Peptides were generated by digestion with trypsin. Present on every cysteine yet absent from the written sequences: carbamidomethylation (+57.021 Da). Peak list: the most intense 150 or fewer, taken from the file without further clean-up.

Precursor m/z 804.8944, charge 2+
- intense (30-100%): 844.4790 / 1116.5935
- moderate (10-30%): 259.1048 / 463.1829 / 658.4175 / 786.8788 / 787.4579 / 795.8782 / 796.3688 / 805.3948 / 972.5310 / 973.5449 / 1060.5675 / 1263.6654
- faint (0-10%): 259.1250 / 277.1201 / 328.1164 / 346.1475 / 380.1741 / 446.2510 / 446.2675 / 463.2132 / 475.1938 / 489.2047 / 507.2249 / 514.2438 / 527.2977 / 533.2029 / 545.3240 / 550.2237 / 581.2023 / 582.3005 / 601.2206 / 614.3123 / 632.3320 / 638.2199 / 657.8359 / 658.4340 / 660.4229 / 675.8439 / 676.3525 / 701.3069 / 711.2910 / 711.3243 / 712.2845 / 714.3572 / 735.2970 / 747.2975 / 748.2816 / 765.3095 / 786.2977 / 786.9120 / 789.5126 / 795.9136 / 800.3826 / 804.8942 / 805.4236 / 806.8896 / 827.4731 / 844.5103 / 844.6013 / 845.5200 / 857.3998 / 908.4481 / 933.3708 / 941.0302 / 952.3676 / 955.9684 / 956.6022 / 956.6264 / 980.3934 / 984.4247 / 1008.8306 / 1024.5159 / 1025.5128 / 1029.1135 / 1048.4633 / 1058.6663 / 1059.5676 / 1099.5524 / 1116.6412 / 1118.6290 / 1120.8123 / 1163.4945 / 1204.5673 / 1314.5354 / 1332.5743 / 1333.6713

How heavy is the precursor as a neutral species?
1607.774 Da; that is (m/z − 1.00728) times 2.

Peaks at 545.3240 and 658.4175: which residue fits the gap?
That is a gap of 113.0935, so it matches leucine or isoleucine (L/I) (residue mass 113.0841).

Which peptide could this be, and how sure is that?
EESFGSQGEIVDALK (high, 99%)

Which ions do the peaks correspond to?
328.1164 b3-H2O | 446.2675 y4 | 545.3240 y5 | 550.2237 b5 | 632.3320 y12 2+ | 658.4175 y6 | 675.8439 y13 2+ | 747.2975 b7-H2O | 748.2816 b7-NH3 | 765.3095 b7 | 787.4579 y7 | 795.8782 precursor-H2O 2+ | 796.3688 precursor-NH3 2+ | 804.8942 precursor 2+ | 844.4790 y8 | 933.3708 b9-H2O | 972.5310 y9 | 1059.5676 y10 | 1099.5524 y11-NH3 | 1116.5935 y11 | 1263.6654 y12 | 1332.5743 b13-NH3 | 1333.6713 y13-NH3

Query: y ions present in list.
y4, y5, y6, y7, y8, y9, y10, y11, y12 and y13.

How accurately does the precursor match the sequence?
The calculated m/z is 804.8912, so the error is +4.0 ppm.